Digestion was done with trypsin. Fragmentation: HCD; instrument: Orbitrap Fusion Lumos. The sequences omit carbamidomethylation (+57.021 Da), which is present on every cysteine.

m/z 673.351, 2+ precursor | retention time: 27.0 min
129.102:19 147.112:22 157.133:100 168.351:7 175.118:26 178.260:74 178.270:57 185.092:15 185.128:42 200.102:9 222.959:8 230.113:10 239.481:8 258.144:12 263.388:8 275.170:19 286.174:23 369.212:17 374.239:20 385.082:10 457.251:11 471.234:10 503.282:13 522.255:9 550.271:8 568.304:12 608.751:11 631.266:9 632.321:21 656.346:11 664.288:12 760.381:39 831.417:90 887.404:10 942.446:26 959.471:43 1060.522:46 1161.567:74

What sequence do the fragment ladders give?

The precursor's neutral mass is 1344.687 Da, given m/z 673.351 and charge 2+.

Here is the y series, read from the C-terminus and starting from water plus a proton (19.018):
y1 147.112: +128.094 = K
y2 275.170: +128.058 = Q
y3 374.239: +99.069 = V
y4 503.282: +129.043 = E
y5 632.321: +129.039 = E
y6 760.381: +128.060 = Q
y7 831.417: +71.036 = A
y8 959.471: +128.054 = Q
y9 1060.522: +101.051 = T
y10 1161.567: +101.045 = T
Remaining mass between the last y ion and MH+: 184.13 = a gap that may be A + L/I (this step gives no order)

b series from the N-terminal end, starting value H+ (1.007):
b2 185.128: +184.121 = a gap that may be A + L/I (this step gives no order)
b3 286.174: +101.046 = T

What the steps support is [184.121 Da]TTQAQEEVQK; they leave the rest open.

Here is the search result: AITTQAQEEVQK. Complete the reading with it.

- AI: calculated 184.121, observed 184.121
The peptide's calculated mass is 1344.689 Da.

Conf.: 99%
Identified fragments: 147.112 = y1 +K | 275.170 = y2 +Q | 374.239 = y3 +V | 503.282 = y4 +E | 632.321 = y5 +E | 760.381 = y6 +Q | 831.417 = y7 +A | 959.471 = y8 +Q | 1060.522 = y9 +T | 1161.567 = y10 +T | 185.128 = b2 +AI | 286.174 = b3 +T | 129.102 = y1-H2O | 258.144 = y2-NH3 | 942.446 = y8-NH3 | 471.234 = y8-H2O²⁺ | 522.255 = y9-NH3²⁺ | 369.212 = b4-H2O | 568.304 = b6-H2O | 157.133 = a2 | 200.102 = int QA | 230.113 = int TQ